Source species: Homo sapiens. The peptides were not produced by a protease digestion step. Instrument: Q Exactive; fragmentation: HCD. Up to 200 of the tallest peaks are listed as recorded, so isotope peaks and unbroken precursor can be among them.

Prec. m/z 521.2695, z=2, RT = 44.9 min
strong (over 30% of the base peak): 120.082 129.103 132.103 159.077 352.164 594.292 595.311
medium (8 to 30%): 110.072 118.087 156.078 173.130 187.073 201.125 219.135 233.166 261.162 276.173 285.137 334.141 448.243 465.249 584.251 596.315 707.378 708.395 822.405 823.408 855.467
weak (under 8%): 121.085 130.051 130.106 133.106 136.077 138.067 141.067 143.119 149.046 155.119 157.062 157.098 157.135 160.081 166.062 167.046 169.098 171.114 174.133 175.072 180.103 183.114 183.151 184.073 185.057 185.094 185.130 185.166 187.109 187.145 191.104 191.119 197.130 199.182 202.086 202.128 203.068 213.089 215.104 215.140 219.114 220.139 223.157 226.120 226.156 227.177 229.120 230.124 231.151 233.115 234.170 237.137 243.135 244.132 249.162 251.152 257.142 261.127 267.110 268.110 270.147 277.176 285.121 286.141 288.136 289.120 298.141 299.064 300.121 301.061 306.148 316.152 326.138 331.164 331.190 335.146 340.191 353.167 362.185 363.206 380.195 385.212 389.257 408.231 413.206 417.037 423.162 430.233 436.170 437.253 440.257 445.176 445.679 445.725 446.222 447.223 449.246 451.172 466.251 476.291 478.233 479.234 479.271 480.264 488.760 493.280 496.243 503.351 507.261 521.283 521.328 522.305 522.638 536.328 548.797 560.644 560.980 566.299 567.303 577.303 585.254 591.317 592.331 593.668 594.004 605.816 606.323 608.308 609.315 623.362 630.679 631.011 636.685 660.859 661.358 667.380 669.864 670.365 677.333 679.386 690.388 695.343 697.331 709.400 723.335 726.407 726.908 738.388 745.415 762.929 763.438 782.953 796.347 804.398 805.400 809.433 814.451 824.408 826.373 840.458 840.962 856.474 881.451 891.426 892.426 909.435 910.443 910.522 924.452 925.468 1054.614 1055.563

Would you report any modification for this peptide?
Negative.

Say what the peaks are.
118.087 = y1 +V, 233.115 = y2 +D, 448.243 = y4 +KS, 595.311 = y5 +F, 708.395 = y6 +I, 855.467 = y7 +F, 187.073 = b2 +DA, 334.141 = b3 +F, 447.223 = b4 +I, 594.292 = b5 +F, 924.452 = b8 +KSD, 215.104 = y2-H2O, 430.233 = y4-H2O, 577.303 = y5-H2O, 690.388 = y6-H2O, 159.077 = a2, 306.148 = a3, 566.299 = a5, 331.164 = int. KSD, 363.206 = int. FKS, 389.257 = int. IFK, 408.231 = int. FIF, 476.291 = int. IFKS, 478.233 = int. FKSD, 479.271 = int. AFIF, 536.328 = int. FIFK, 120.082 = immonium F, 121.085 = immonium F isotope, 160.081 = a2 isotope, 335.146 = b3 isotope, 449.246 = y4 isotope, 479.234 = int. FKSD isotope, 567.303 = a5 isotope, 596.315 = y5 isotope, 709.400 = y6 isotope, 856.474 = y7 isotope

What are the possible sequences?
#1 DAFIFKSDV [0.99]

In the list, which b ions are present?
b2, b3, b4, b5 and b8.